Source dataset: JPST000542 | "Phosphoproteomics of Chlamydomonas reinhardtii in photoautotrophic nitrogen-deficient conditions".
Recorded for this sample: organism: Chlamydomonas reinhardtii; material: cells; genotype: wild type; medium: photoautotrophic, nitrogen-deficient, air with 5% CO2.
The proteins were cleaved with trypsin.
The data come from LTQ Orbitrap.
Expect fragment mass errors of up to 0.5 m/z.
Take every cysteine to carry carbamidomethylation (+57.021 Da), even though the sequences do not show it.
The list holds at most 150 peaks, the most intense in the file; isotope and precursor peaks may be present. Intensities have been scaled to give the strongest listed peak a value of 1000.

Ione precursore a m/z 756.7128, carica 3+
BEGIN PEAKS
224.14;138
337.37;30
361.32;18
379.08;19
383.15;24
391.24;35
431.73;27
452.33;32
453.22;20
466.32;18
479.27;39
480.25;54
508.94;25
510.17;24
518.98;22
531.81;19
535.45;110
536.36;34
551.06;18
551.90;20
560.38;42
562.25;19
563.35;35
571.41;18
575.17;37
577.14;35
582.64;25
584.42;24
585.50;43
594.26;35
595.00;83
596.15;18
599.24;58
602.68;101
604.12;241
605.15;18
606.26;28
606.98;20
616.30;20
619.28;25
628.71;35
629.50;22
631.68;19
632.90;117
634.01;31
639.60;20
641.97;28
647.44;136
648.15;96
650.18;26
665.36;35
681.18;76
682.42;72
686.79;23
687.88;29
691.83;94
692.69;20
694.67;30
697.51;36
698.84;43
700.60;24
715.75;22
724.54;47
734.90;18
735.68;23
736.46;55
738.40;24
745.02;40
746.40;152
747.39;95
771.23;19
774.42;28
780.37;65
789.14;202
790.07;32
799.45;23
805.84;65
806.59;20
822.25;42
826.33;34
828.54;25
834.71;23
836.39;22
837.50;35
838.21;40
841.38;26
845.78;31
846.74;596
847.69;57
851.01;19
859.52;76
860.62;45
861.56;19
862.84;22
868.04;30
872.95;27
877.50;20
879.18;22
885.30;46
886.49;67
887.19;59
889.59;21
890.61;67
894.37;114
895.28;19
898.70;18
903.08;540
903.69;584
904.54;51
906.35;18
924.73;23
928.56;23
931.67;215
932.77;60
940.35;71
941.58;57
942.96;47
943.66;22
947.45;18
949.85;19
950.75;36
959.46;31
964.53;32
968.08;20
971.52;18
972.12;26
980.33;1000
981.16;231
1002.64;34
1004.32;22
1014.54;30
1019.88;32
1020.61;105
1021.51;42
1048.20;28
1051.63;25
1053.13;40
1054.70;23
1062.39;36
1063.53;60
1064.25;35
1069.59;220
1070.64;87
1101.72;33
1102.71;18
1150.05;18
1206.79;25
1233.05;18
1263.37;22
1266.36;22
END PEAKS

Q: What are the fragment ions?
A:
ion	m/z
b6-H3PO4	479.27
y10++	535.45
y5	560.38
b6	577.14
b7-H3PO4	594.26
y11-H2O++	595.00
y16+++	602.68
y11++	604.12
y7	746.40
y7 isotope	747.39
y14++	789.14
b9-H3PO4	836.39
y15++	846.74
y8	859.52
y8 isotope	860.62
y16-H2O++ or y16-NH3++	894.37
y16++	903.08
y17++	931.67
y18++	980.33
b10	1062.39
y10	1069.59
y10 isotope	1070.64
y11	1206.79

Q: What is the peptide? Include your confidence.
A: AAS[+79.9663]PGLDELQHPLLGEQATLK
Confidence: 99%

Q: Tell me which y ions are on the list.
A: y5, y7, y8, y10, y11, y14, y15, y16, y17 and y18.

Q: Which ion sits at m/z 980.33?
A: m/z 980.33 is due to y18++, that is, the last 18 residues (PGLDELQHPLLGEQATLK), charge 2+.